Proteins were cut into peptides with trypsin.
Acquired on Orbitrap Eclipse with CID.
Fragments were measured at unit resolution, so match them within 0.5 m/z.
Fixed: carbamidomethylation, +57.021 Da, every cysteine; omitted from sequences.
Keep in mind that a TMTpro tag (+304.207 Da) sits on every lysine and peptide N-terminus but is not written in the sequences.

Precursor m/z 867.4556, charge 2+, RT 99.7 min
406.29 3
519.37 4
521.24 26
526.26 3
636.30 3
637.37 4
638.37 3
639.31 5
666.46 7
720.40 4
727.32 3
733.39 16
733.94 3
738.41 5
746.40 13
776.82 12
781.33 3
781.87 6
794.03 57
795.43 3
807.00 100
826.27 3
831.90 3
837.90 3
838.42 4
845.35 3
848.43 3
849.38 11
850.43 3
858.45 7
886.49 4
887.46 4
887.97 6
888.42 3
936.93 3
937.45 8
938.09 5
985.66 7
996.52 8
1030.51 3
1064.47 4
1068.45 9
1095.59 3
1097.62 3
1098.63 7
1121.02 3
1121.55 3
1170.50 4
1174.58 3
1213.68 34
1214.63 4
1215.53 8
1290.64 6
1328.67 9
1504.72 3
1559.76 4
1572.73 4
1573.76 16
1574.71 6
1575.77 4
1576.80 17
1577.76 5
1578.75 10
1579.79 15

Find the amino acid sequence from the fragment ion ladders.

With m/z 867.4556 and charge 2+, the precursor has a neutral mass of 1732.897 Da.

y ions in order from the C-terminus, measured from water plus a proton (19.018):
y? 521.24: +502.22 = an unassigned stretch
y? 636.30: +115.06 = D
y? 848.43: +212.13 = a gap that fits D + P, or L/I + V (order open)
y? 1068.45: +220.02 = a gap that fits G + Y (order open)
y? 1215.53: +147.08 = F
y? 1328.67: +113.14 = L/I
The last y ion falls 405.23 short of MH+, which corresponds to T with the terminal +304.21

b fragments, read from the N-terminus, starting with one proton (1.007):
b1 406.29: +405.28 = T with the terminal +304.21
b2 519.37: +113.08 = L/I
b3 666.46: +147.09 = F
b5 886.49: +220.03 = a gap that fits G + Y (order open)
b6 985.66: +99.17 = V
b7 1098.63: +112.97 = L/I
b8 1213.68: +115.05 = D
b10 1559.76: +346.08 = a gap that fits C(+57.02) + W (order open)
From the final b ion to the whole peptide (MH+ minus water): 156.13 = R

From these steps alone: TLF(220.03 Da)VLD(346.08 Da)R. Each L may be isoleucine.

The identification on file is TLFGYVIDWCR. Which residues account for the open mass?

The gap of 220.03 is GY, calculated 220.085.
The gap of 346.08 is WC[+57.0215], calculated 346.110.
The whole peptide comes to 1732.893 Da, against 1732.897 measured.

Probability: 99%
Peak annotations:
m/z 1213.68: b8
m/z 521.24: y3
m/z 1328.67: y10
m/z 1068.45: y8
m/z 1215.53: y9
m/z 666.46: b3
m/z 985.66: b6
m/z 1098.63: b7
m/z 1559.76: b10
m/z 886.49: b5
m/z 519.37: b2
m/z 1214.63: b8 13C
m/z 848.43: y6
m/z 406.29: b1
m/z 636.30: y4